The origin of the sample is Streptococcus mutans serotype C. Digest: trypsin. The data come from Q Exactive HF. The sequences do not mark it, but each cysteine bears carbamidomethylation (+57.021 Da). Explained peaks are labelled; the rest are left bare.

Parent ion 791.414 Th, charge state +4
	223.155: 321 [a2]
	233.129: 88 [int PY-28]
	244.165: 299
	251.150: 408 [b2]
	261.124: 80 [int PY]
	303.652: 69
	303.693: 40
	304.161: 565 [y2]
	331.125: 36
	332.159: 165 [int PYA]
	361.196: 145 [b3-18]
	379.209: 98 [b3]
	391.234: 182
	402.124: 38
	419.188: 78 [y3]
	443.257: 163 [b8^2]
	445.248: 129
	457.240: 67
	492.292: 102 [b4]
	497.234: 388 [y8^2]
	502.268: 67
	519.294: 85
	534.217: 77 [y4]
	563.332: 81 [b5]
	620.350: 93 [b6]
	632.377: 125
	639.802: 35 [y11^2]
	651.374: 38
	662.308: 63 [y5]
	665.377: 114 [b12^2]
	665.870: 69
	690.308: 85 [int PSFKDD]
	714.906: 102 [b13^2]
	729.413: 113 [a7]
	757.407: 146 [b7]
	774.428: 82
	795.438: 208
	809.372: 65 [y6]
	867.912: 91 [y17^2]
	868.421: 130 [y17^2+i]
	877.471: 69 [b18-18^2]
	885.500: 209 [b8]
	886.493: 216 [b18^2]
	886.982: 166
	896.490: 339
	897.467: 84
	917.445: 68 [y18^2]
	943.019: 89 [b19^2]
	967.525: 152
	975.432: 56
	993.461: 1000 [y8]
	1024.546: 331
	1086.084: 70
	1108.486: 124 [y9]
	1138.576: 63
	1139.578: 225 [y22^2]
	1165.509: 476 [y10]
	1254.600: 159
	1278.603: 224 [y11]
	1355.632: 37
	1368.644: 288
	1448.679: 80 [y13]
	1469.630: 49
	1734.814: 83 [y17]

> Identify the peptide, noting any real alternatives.
HLQLAGHKPYALVGGATGLIGDPSFKDDER
Chance of being right: 99%